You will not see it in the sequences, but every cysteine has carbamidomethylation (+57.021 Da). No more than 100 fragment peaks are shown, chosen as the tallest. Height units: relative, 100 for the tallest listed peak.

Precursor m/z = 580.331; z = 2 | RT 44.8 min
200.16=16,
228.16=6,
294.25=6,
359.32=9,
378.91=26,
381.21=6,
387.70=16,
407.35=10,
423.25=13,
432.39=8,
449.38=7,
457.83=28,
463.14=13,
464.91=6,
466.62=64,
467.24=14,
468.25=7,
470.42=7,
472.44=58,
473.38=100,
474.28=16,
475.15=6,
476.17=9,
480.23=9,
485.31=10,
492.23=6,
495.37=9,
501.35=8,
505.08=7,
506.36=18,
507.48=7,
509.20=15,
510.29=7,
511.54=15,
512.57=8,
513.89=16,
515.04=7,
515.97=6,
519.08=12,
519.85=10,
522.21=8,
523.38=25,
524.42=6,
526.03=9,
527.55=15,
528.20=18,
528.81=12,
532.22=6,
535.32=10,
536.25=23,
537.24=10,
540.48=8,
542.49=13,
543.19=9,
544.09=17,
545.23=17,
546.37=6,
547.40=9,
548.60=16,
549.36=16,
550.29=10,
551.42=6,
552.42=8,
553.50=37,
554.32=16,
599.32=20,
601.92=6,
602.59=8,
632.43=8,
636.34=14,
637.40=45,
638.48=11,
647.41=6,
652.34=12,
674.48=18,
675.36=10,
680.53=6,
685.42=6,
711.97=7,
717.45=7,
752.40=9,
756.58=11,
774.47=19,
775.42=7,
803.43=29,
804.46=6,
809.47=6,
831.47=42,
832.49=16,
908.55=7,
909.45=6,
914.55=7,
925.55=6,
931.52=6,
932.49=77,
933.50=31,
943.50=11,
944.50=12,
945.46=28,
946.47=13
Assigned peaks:
- y3 +LER[Label:13C(6)], 423.25
- y4 +L, 536.25
- y5 +T, 637.40
- y6 +H, 774.47
- y6^2+, 387.70
- y7 +G, 831.47
- y8 +T, 932.49
- y8^2+, 466.62
- b2 +NI, 228.16
- y8-H2O, 914.55
- a2, 200.16
- y9^2+ or b5, 523.38
- y4 13C, 537.24
- y5 13C, 638.48
- y6 13C, 775.42
- y8 13C, 933.50
Leading candidate: NITGHTLLER[Label:13C(6)] - very high
Mods: a heavy SILAC label on R10
Molecular formula: C43[13C]6H84N16O16
Share of listed intensity explained: 28%
From protein: Malonate--CoA ligase ACSF3, mitochondrial (ACSF3, Q4G176)
Precursor neutral mass: 1158.647 Da

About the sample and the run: This one is from Homo sapiens. Sample details: strain: RPE-1; material: cell lysate; extract: GFP nanotrap immunoprecipitation; silac channels: GFP (light), GFP-SNX3 (medium), GFP-SNX12 (heavy). The digest was prepared with trypsin. The peptide ions were fragmented by CID; the mass spectrometer was LTQ Orbitrap Velos. The fragment scans are low resolution (about ±0.5 m/z).